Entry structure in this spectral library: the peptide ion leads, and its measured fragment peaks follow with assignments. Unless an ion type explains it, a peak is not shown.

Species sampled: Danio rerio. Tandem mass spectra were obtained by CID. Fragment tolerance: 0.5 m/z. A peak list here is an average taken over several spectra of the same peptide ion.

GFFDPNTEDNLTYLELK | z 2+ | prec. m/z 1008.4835
-----
371.20 ... 20 <y3-H2O>
389.20 ... 16 <y3>
502.40 ... 28 <y4>
665.40 ... 23 <y5>
766.40 ... 55 <y6>
775.40 ... 100 <y13^2+>
833.00 ... 15 <y14^2+>
879.60 ... 16 <y7>
906.40 ... 36 <y15^2+>
908.40 ... 19 <b8>
993.60 ... 22 <y8>
999.60 ... 23 <precursor-H2O^2+>
1108.80 ... 33 <y9>
1232.60 ... 20 <b11-H2O>
1233.60 ... 23 <b11-NH3>
1234.60 ... 19 <b11-NH3 isotope>
1237.60 ... 19 <y10>
1250.60 ... 15 <b11>
1338.80 ... 20 <y11>
1351.60 ... 15 <b12>
1496.60 ... 15 <b13-H2O>
1514.80 ... 16 <b13>
1515.80 ... 16 <b13 isotope>
1549.80 ... 55 <y13>
1550.80 ... 24 <y13 isotope>
1664.80 ... 14 <y14>
1666.00 ... 12 <y14 isotope>
-----
How sure: 0.99

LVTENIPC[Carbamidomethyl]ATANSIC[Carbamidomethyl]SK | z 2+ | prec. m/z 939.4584
-----
507.40 ... 3 <y4>
540.40 ... 4 <b5-NH3>
604.80 ... 5 <y11^2+>
652.40 ... 15 <b6-H2O>
670.40 ... 12 <b6>
708.40 ... 6 <y6>
779.40 ... 4 <y7>
833.40 ... 4 <y15^2+>
880.40 ... 9 <y8>
881.40 ... 3 <y8 isotope>
998.60 ... 4 <b9>
1099.60 ... 3 <b10>
1208.60 ... 100 <y11>
1209.60 ... 58 <y11 isotope>
1303.60 ... 3 <y12-H2O>
1321.60 ... 3 <y12>
1371.80 ... 4 <b13>
1484.80 ... 5 <b14>
-----
How sure: 0.99

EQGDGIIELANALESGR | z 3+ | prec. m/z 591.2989
-----
232.00 ... 16 <y2>
319.00 ... 27 <y3>
448.20 ... 44 <y4>
478.20 ... 14 <b9^2+>
513.80 ... 30 <b10^2+>
561.40 ... 31 <y5>
582.20 ... 11 <b6-H2O>
585.40 ... 100 <precursor-H2O^3+>
597.40 ... 12 <b12-H2O^2+>
606.20 ... 28 <b12^2+>
662.80 ... 35 <b13^2+>
713.60 ... 7 <b7>
727.40 ... 26 <b14^2+>
729.40 ... 9 <y14^2+ or y7-NH3>
746.40 ... 29 <y7>
758.00 ... 9 <y15^2+>
770.80 ... 20 <b15^2+>
790.40 ... 8 <b16-H2O^2+>
842.20 ... 13 <b8>
1211.60 ... 15 <b12>
-----
How sure: 0.99

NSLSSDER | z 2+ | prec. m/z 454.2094
-----
174.00 ... 11 <a2>
202.00 ... 21 <b2>
298.20 ... 21 <b3-NH3>
304.20 ... 42 <y2>
315.20 ... 74 <b3>
384.20 ... 10 <b4-H2O>
419.20 ... 41 <y3>
445.20 ... 88 <precursor-H2O^2+>
506.20 ... 25 <y4>
575.20 ... 8 <y5-H2O>
586.20 ... 16 <b6-H2O>
593.40 ... 100 <y5>
594.40 ... 39 <y5 isotope>
604.20 ... 20 <b6>
706.40 ... 51 <y6>
-----
How sure: 0.99

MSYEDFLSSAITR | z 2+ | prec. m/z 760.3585
-----
276.20 ... 14 <y2>
389.20 ... 35 <y3>
511.20 ... 16 <b4>
547.40 ... 65 <y5>
548.40 ... 22 <y5 isotope>
634.40 ... 100 <y6>
635.40 ... 33 <y6 isotope>
747.60 ... 28 <y7>
773.20 ... 18 <b6>
868.40 ... 17 <b7-H2O>
886.40 ... 32 <b7>
887.40 ... 17 <b7 isotope>
894.60 ... 27 <y8>
895.40 ... 16 <y8 isotope>
1009.60 ... 45 <y9>
-----
How sure: 0.99